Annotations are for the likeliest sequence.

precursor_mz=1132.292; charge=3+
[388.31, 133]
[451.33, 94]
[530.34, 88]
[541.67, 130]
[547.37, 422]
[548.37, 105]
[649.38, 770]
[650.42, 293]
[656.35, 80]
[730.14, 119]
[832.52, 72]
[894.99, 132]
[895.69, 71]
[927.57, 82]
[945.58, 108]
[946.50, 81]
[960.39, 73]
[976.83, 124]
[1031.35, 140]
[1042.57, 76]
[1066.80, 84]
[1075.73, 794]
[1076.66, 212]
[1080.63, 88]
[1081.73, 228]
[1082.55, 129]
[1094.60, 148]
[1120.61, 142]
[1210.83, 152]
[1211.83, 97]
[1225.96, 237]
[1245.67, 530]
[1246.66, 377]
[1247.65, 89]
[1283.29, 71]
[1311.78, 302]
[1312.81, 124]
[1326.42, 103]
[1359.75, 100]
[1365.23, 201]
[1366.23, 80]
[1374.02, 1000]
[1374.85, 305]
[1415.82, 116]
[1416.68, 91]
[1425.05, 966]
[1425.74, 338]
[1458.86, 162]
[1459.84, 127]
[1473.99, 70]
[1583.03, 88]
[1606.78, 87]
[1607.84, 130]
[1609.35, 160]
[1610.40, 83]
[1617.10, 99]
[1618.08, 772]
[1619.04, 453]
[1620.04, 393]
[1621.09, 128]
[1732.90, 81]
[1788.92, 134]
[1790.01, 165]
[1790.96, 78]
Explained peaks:
y1 451.33
y3 649.38
y4 1081.73
y5 1210.83
y6 1311.78
y6^2 656.35
y7 1458.86
y7^2 730.14
y10 1788.92
y10^2 894.99
y13^2 1075.73
y15^2 1225.96
y19^2 1425.05
y20^3 1094.60
b2 547.37
b5 832.52
b6 945.58
b8 1245.67
b11 1606.78
b15^2 1042.57
b18^2 1374.02
y13-H2O^2 1066.80
b2-NH3 530.34
b6-H2O 927.57
b10-H2O 1425.74
b13-H2O 1732.90
y19-H2O^2 or a10 1415.82
b2 isotope 548.37
y3 isotope 650.42
b6 isotope 946.50
y4 isotope 1082.55
y5 isotope 1211.83
b8 isotope 1246.66
y6 isotope 1312.81
y7 isotope 1459.84
y10 isotope 1790.01
Sequence: NK(+304.21)PTSLWNPTYGSWFTEK(+304.21)PTK(+304.21)
Probability: 0.99
Other contenders: n/a
Chemical formula: C140[13C]21H243N31[15N]6O42
Backbone bonds with an ion: 12 of 20
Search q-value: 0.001
From protein: ALK tyrosine kinase receptor (ALK, Q9UM73)
Position in protein: 1497-1517
Protein's organism: Homo sapiens
Measured neutral mass: 3393.854 Da
Residues the ladder does not order: P3-S5, W7-N8, P9-Y11, G12-W14, P19-T20

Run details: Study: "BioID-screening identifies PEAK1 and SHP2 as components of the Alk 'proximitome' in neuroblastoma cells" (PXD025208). The sample comes from Homo sapiens. Conditions of this sample: strain: neuroblastoma cell line expressing inducible ALK-BirA*; material: cells; extract: streptavidin pull-down of biotinylated proteins. Peptides were generated by digestion with trypsin. Data were collected with CID fragmentation on Orbitrap Fusion Lumos. Expect fragment mass errors of up to 0.5 m/z.